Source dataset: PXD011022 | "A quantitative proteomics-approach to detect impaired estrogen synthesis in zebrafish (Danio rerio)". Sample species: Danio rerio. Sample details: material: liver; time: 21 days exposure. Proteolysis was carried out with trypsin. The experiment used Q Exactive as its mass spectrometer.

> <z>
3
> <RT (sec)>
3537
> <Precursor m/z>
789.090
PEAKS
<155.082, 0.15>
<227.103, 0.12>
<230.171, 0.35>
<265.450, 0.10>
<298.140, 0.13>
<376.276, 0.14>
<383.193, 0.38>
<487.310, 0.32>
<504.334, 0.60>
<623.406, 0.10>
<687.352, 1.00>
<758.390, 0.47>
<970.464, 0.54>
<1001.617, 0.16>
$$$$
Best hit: (tmt)-DGLGDAPDPEAPGLDLVQK(tmt), 0.90
PTMs: a TMT 6/10/11-plex tag on the N-terminus and a TMT 6/10/11-plex tag on K19
Matched intensity: 96%
Protein: Uncharacterized protein isoform X1 (si:dkey-4e7.3, A0A8M2BES5)
Location: 155-173
Precursor neutral mass: 2364.248 Da
Peaks accounted for: int PG at 155.082; int PE at 227.103; intact tag at 230.171; int PEA at 298.140; y1 at 376.276; int PGLD at 383.193; a3 at 487.310; y2 at 504.334; b5 at 687.352; b6 at 758.390; b8 at 970.464; y7 at 1001.617